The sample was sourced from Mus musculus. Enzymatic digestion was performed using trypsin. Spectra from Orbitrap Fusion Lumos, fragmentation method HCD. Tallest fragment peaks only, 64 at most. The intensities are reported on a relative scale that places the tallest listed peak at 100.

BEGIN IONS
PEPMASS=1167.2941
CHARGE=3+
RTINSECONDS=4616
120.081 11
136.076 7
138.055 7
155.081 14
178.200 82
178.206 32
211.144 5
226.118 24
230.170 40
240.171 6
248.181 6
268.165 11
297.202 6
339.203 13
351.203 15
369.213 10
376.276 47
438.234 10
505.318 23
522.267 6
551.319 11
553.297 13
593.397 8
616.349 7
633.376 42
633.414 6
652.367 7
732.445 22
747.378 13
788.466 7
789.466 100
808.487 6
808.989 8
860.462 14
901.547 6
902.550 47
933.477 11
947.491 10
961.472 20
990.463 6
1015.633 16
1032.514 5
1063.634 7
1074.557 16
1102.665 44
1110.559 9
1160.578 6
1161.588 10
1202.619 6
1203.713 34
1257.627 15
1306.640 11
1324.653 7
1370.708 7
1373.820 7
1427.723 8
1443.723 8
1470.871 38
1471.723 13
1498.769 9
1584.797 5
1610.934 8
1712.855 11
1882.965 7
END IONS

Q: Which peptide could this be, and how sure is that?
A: VDPQLVDGHLSYFLGAIGM(+15.99)PGLTSLIGVQEK(+229.16)
Estimated probability: 98%

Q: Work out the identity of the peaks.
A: 376.276 y1, 505.318 y2, 633.376 y3, 732.445 y4, 789.466 y5, 902.550 y6, 1015.633 y7, 1102.665 y8, 1203.713 y9, 1373.820 y11, 1470.871 y12, 553.297 b5, 652.367 b6, 961.472 b9, 1074.557 b10, 1161.588 b11, 1324.653 b12, 1471.723 b13, 1584.797 b14, 1712.855 b16, 1882.965 b18, 616.349 y3-NH3, 1610.934 y14-CH4SO, 1306.640 b12-H2O, 933.477 b18-NH3++, 1443.723 a13, 155.081 int. PG, 226.118 int. PQ, 268.165 int. PGL, 339.203 int. PQL, 369.213 int. PGLT, 120.081 immonium F, 136.076 immonium Y, 230.170 tag ion